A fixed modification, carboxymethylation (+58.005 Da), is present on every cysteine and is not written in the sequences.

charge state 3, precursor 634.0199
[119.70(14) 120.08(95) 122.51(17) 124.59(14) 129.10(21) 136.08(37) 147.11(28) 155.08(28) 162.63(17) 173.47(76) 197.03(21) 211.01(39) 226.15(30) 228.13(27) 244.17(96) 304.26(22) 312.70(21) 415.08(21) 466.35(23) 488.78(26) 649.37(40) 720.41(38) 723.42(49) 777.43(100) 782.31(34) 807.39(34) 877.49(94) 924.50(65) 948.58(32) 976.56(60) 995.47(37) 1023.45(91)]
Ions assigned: y1 +K at 147.11, y5 at 649.37, y6 +A at 720.41, y7 +G at 777.43, y8 +F at 924.50, b7 at 723.42, b9 +PG at 877.49, b10 +V at 976.56, b10^2 at 488.78, y1-18 at 129.10, internal PG at 155.08, imm(F) at 120.08
Sequence: ALRPPTSPGVFGALQNFK
Est. probability: 90%
Calculated monoisotopic mass: 1899.0367 Da | Share of listed intensity explained: 48% | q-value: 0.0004 | Source protein: Lysine-specific demethylase PHF2 (PHF2, O75151) | Protein positions: 649-666 | Protein's organism: Homo sapiens | Observed mass: 1899.038 Da

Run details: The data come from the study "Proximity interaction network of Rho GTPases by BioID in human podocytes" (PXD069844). Organism: Homo sapiens. Recorded for this sample: material: immortalized podocytes, streptavidin pulldown. The digesting enzyme was trypsin. Recorded on Orbitrap Fusion.